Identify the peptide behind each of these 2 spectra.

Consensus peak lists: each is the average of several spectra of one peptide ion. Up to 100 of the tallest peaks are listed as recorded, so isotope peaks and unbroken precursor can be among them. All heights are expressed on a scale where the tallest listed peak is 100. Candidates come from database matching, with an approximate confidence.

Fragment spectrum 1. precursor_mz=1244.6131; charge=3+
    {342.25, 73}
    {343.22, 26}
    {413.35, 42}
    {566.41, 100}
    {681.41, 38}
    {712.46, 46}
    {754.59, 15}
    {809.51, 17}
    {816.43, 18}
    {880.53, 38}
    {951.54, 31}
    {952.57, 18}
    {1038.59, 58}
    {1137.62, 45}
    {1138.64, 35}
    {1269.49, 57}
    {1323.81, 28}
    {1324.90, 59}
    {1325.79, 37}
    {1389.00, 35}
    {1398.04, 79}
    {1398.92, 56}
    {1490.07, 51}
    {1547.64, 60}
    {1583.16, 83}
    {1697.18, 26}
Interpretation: ILLDIADALEQNEDLIRTENEADVSAAQDAGYQK
How sure: 0.90
Alternative assignments: none in contention
Elemental formula: C158H255N43O61
Backbone bonds with an ion: 15 of 33
Assignments: 566.41 -> y5, 681.41 -> y6, 809.51 -> y7, 880.53 -> y8, 951.54 -> y9, 1038.59 -> y10, 1137.62 -> y11, 1323.81 -> y13, 1269.49 -> y23 2+, 1398.04 -> y25 2+, 1490.07 -> y27 2+, 1547.64 -> y28 2+, 1583.16 -> y29 2+, 1697.18 -> y31 2+, 754.59 -> b7, 413.35 -> b8 2+, 952.57 -> y9 iso1, 1138.64 -> y11 iso1

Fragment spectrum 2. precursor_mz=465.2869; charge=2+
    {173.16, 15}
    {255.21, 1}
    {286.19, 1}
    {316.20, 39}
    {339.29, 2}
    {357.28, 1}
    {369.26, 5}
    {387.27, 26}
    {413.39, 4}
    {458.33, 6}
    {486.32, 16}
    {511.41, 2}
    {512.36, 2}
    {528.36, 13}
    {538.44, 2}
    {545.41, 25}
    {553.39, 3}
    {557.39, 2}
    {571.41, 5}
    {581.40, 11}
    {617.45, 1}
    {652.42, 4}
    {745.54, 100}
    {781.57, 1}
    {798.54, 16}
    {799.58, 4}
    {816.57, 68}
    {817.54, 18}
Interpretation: IASLDVLAK
How sure: 0.90
Alternative assignments: none in contention
Elemental formula: C42H76N10O13
Backbone bonds with an ion: 3 of 8
Assignments: 545.41 -> y5, 745.54 -> y7, 816.57 -> y8, 413.39 -> y4-NH3, 528.36 -> y5-NH3, 798.54 -> y8-H2O, 581.40 -> b6-H2O, 571.41 -> a6, 817.54 -> y8 iso1

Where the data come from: The sample was obtained from Zea mays. Acquired with HCD fragmentation. The fragment scans are low resolution (about ±0.5 m/z).